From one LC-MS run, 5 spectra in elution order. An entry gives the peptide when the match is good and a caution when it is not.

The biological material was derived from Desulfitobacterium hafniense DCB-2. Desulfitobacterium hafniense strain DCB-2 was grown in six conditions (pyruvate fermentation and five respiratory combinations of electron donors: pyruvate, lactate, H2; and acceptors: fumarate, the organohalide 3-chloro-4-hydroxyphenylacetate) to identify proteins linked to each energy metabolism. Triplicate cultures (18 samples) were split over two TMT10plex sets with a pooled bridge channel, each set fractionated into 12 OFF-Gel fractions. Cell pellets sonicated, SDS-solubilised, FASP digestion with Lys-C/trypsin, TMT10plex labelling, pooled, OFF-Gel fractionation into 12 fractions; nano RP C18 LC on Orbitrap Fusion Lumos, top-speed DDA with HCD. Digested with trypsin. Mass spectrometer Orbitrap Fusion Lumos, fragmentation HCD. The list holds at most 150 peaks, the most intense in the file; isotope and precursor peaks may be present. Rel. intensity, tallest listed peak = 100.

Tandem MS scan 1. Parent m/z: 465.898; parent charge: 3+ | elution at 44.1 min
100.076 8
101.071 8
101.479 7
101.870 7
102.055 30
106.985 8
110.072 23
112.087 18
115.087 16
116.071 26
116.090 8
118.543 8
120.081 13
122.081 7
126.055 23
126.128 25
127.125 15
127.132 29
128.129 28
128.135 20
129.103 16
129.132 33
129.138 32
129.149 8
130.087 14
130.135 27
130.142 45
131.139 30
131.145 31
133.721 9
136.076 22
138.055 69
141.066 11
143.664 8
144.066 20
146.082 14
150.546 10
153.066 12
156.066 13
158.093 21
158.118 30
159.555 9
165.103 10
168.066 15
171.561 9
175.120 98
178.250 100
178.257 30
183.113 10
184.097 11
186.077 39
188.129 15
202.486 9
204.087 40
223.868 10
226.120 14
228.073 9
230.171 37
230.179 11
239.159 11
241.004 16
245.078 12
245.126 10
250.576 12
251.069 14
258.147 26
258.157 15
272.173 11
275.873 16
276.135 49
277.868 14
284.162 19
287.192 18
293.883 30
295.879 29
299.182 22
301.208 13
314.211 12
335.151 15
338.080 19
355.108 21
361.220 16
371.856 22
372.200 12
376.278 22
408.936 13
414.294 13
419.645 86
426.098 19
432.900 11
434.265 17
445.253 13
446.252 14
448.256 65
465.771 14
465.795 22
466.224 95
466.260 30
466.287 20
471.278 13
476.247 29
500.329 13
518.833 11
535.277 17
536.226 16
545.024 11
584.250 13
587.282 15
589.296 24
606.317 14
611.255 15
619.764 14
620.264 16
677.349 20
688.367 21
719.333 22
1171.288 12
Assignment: (+229.16)-M(+15.99)ASAAGGEDVSR (prob. 75%)
What each peak is:
- imm E, 102.055
- imm R-NH3, 112.087
- reporter, 126.128
- reporter, 127.125
- reporter, 127.132
- reporter, 128.129
- reporter, 128.135
- reporter, 129.132
- reporter, 129.138
- reporter, 130.135
- reporter, 130.142
- reporter, 131.139
- reporter, 131.145
- y_1-NH3, 158.093
- y_1, 175.120
- cleaved tag, 230.171
- y_2-NH3, 245.126
- y_3, 361.220
- b_3-CH4SO, 471.278
- y_4, 476.247
- b_3, 535.277
- y_5-H2O, 587.282
- b_4, 606.317
- b_5, 677.349
- y_7, 719.333

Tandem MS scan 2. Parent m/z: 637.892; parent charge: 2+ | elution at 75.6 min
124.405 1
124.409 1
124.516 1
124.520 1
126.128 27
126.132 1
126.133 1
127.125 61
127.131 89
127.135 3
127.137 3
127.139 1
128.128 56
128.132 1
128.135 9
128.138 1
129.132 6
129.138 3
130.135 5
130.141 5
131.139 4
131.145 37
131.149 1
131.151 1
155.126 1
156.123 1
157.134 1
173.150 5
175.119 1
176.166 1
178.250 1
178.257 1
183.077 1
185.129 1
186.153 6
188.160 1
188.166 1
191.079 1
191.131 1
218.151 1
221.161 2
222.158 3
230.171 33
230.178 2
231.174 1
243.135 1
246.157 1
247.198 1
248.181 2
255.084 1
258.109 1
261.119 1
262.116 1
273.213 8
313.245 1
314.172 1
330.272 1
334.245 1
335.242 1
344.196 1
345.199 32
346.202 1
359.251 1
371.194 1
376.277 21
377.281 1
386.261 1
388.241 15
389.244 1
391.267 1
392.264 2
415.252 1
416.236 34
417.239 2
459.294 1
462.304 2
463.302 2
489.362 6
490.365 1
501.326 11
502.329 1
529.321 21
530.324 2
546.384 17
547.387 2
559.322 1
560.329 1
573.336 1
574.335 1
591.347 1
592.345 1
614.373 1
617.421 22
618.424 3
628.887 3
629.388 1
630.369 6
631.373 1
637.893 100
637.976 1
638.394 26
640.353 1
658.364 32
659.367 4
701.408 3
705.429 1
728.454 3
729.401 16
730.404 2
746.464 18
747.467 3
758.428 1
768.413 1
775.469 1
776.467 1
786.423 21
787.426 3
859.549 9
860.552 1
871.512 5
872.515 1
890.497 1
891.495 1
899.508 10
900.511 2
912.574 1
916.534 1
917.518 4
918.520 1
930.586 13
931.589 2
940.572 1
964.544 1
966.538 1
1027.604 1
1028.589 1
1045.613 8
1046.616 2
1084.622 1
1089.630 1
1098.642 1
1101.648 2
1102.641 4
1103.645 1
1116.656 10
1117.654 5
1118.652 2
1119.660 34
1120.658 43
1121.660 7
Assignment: unidentified

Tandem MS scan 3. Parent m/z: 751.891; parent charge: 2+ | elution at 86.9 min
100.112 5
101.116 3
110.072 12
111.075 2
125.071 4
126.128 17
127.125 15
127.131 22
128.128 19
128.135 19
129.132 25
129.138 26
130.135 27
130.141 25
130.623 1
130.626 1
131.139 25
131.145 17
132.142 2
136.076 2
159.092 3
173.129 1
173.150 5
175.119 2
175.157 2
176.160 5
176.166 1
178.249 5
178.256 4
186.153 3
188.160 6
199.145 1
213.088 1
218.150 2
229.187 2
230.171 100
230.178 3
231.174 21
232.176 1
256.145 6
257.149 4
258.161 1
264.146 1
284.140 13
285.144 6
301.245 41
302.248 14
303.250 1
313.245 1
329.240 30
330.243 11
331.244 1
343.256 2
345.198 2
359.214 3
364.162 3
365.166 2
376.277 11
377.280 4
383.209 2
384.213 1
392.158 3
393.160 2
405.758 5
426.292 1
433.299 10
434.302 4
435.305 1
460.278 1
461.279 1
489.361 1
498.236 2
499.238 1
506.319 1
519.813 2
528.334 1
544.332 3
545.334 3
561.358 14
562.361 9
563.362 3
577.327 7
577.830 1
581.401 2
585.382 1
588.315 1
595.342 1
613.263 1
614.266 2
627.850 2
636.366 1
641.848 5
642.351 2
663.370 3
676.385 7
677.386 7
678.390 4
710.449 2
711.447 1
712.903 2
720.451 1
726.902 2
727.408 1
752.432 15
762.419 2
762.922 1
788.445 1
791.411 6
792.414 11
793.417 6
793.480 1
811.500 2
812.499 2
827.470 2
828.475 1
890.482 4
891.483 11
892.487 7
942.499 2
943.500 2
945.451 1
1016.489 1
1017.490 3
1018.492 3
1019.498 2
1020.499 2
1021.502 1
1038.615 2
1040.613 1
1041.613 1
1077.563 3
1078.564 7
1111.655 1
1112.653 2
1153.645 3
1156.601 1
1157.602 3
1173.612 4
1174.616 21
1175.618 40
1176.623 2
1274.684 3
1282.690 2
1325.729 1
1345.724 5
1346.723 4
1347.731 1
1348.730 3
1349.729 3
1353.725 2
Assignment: no confident match
A peptide near this m/z would explain some peaks: (+229.16)-VPWVDDQGK(+229.16) (2+), giving y_1 376.277, b_2 426.292, y_2 433.299, y_3 561.358, y_4 676.385, y_5 791.411, y_6 890.482, y_8 1173.612

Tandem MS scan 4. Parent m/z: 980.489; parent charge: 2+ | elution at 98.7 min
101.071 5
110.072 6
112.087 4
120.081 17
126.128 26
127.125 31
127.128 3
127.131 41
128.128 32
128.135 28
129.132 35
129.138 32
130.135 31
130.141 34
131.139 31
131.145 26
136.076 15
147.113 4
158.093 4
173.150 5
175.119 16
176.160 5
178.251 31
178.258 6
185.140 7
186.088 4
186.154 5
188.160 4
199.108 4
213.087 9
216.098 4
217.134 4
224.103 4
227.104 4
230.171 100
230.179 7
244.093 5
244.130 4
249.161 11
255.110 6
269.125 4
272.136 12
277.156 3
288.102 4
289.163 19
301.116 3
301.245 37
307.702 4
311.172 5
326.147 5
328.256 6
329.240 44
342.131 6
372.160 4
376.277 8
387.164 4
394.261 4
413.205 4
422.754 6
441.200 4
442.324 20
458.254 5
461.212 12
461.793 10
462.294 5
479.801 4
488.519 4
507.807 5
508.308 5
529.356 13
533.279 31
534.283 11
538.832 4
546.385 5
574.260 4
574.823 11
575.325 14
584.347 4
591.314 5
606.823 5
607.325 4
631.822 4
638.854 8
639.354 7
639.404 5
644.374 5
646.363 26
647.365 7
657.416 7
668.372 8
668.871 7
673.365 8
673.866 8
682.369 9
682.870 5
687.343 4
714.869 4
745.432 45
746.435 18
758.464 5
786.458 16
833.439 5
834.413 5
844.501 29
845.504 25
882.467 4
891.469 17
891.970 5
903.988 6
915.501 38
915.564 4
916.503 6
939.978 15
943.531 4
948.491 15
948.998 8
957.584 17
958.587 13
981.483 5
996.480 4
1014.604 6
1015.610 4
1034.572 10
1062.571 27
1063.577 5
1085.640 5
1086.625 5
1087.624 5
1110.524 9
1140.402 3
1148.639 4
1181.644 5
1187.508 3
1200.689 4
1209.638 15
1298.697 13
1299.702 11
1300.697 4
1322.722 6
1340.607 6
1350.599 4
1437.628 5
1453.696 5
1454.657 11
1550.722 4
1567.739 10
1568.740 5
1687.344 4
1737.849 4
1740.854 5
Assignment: (+229.16)-VLSQEEFFLSM(+15.99)DRN (prob. 90%)
Calculated monoisotopic mass: 1958.9611 Da; Intensity explained: 51%
What each peak is:
- imm Q, 101.071
- imm R-NH3, 112.087
- imm F, 120.081
- reporter, 126.128
- reporter, 127.125
- reporter, 127.128
- reporter, 127.131
- reporter, 128.128
- reporter, 128.135
- reporter, 129.132
- reporter, 129.138
- reporter, 130.135
- reporter, 130.141
- reporter, 131.139
- reporter, 131.145
- cleaved tag, 230.171
- y_2-NH3, 272.136
- y_2, 289.163
- a_1, 301.245
- b_1, 329.240
- y_3-NH3, 387.164
- y_7-NH3 2+, 441.200
- b_2, 442.324
- b_3, 529.356
- y_5-CH4SO, 574.260
- b_4-H2O, 639.404
- b_4, 657.416
- y_6-CH4SO, 687.343
- a_5, 758.464
- b_5, 786.458
- y_7-CH4SO, 834.413
- b_6, 915.501
- b_6 M+1, 916.503
- p-CH4SO 2+, 948.491
- p-CH4SO 2+ M+1, 948.998
- y_8-CH4SO, 981.483
- a_7, 1034.572
- b_7, 1062.571
- b_7 M+1, 1063.577
- y_9-CH4SO, 1110.524
- a_8, 1181.644
- b_8, 1209.638
- b_9, 1322.722
- y_12-CH4SO, 1454.657
- y_13-CH4SO, 1567.739
- y_13-CH4SO M+1, 1568.740

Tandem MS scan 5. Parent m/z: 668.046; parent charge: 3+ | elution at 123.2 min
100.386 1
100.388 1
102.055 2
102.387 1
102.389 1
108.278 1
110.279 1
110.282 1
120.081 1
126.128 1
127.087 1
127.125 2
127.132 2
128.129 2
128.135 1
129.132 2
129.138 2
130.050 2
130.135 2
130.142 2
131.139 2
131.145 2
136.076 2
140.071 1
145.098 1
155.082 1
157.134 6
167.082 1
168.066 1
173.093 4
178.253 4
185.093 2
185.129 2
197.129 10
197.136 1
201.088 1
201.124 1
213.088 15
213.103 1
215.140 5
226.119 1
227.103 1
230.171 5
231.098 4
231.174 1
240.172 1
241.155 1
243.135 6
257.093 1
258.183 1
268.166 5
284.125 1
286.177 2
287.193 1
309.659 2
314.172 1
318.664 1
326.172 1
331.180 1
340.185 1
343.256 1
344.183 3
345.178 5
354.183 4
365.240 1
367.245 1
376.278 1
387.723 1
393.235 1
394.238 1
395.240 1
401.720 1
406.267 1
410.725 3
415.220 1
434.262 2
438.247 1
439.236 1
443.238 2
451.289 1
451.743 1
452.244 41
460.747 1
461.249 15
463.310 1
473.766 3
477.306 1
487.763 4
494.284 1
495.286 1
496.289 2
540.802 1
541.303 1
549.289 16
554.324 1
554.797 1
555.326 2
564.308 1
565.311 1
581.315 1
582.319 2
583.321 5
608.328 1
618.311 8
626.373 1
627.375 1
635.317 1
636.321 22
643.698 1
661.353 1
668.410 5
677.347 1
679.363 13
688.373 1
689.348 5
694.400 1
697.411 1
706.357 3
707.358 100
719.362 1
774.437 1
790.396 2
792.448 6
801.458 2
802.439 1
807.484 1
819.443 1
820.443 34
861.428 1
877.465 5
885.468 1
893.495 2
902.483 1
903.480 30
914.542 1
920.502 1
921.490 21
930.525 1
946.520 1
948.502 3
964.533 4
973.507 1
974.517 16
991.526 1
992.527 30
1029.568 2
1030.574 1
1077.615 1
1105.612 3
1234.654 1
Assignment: (+229.16)-ITEDIIDYIAYSK(+229.16) (prob. 35%)
What each peak is:
- imm E, 102.055
- reporter, 126.128
- reporter, 127.125
- reporter, 127.132
- reporter, 128.129
- reporter, 128.135
- reporter, 129.132
- reporter, 129.138
- reporter, 130.135
- reporter, 130.142
- reporter, 131.139
- reporter, 131.145
- imm Y, 136.076
- cleaved tag, 230.171
- cleaved tag M+1, 231.174
- b_1, 343.256
- y_1, 376.278
- y_2, 463.310
- b_3-H2O, 555.326
- y_3, 626.373
- b_4, 688.373
- y_4, 697.411
- b_5, 801.458
- b_6, 914.542
- b_7, 1029.568
- b_7 M+1, 1030.574